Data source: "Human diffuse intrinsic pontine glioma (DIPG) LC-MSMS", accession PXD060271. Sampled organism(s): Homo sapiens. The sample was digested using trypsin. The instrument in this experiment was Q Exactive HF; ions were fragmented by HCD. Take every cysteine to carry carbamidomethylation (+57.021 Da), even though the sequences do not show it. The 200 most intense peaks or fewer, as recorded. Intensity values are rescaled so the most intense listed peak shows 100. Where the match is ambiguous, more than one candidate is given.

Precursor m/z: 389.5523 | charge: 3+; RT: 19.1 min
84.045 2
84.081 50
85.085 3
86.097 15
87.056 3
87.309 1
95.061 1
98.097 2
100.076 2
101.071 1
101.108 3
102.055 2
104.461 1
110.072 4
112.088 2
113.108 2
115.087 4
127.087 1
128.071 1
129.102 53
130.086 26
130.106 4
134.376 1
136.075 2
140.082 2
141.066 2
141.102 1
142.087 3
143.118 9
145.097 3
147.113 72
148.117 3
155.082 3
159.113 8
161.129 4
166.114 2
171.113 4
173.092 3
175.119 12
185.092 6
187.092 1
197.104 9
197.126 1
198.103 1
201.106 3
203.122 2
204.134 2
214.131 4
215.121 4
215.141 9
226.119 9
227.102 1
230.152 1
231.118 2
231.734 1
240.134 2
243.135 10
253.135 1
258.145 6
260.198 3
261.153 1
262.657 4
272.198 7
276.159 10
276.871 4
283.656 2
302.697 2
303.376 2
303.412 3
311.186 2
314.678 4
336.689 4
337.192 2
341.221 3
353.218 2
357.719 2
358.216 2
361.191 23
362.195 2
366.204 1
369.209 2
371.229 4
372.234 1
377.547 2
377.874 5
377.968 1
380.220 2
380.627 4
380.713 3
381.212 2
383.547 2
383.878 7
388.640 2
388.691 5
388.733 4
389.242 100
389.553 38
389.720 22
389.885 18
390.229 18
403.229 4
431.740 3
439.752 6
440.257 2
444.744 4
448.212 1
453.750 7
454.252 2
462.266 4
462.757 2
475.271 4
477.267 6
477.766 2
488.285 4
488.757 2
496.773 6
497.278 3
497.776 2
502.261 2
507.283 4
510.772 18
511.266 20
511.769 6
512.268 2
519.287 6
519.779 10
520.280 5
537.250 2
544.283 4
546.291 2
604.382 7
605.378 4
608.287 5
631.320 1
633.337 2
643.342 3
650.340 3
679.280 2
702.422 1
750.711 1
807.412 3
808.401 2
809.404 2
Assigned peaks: 147.113: y1 +K, 261.153: y2 +N, 546.291: y5 +PST, 643.342: y6 +P, 477.267: y9²⁺ +PGR, 214.131: b2 +GR, 311.186: b3 +P, 262.657: b5²⁺ +GR, 403.229: b8²⁺ +PPS, 453.750: b9²⁺ +T, 510.772: b10²⁺ +N, 129.102: y1-H2O, 130.086: y1-NH3, 173.092: y3-NH3²⁺, 197.104: b2-NH3, 507.283: b5-NH3, 444.744: b9-H2O²⁺, 502.261: b10-NH3²⁺, 383.547: precursor-H2O³⁺, 383.878: precursor-NH3³⁺, 389.553: precursor³⁺, 84.081: Imm-K-NH3, 87.056: Imm-N, 101.108: Imm-K, 112.088: Imm-R-NH3, 85.085: Imm-K-NH3 isotope, 130.106: y1-H2O isotope, 148.117: y1 isotope, 389.885: precursor³⁺ isotope, 454.252: b9²⁺ isotope, 477.766: y9²⁺ isotope
Likeliest peptide: GRPGRPPSTNK
Match probability: 0.99
Modified residues: none
Formula: C48H83N19O15
Bond coverage: 7 of 10
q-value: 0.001
Protein match: Cohesin subunit SA-1 (STAG1, Q8WVM7)
Position in protein: 38-48
Organism: Homo sapiens
Observed mass: 1165.635 Da
Order not shown by the fragments: G1-R2, G4-R5, P7-S8